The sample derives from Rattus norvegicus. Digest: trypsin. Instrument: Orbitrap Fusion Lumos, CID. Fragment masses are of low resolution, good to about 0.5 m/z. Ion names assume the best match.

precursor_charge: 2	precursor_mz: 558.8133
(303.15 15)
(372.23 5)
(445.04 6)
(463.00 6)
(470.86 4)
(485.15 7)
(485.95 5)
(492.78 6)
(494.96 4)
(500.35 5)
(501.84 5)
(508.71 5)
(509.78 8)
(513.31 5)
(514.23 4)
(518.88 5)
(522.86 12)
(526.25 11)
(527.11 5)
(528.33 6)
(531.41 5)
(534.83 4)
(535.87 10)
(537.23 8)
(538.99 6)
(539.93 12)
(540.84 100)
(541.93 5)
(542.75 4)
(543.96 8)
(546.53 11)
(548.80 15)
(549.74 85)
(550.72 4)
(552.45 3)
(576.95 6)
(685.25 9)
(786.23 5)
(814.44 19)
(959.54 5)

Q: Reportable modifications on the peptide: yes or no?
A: Yes. Mods: a TMT 6/10/11-plex tag on the N-terminus.

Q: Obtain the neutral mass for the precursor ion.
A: It is 1115.612 Da, since (m/z − 1.00728) × 2 gives that value.

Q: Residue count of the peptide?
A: 8 amino acid residues.

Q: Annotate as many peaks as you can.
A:
y2 +QR 303.15
b2 +(+229.16)-AA 372.23
b3 +I 485.15
b5 +AE 685.25
b6 +E 814.44
a4 528.33
parent-18^2 549.74

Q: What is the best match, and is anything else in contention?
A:
1. (+229.16)-AAIAEEQR (fairly confident)

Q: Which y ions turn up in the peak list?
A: y2.

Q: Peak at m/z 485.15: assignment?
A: mz=485.15; ion=b3; description=the first 3 residues (AAI), charge 1+

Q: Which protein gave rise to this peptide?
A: Coiled-coil domain-containing protein 91 (Ccdc91, Q6AY97), residues 373 to 380; number of other genes with the same peptide: 1.

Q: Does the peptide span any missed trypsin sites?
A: It has none.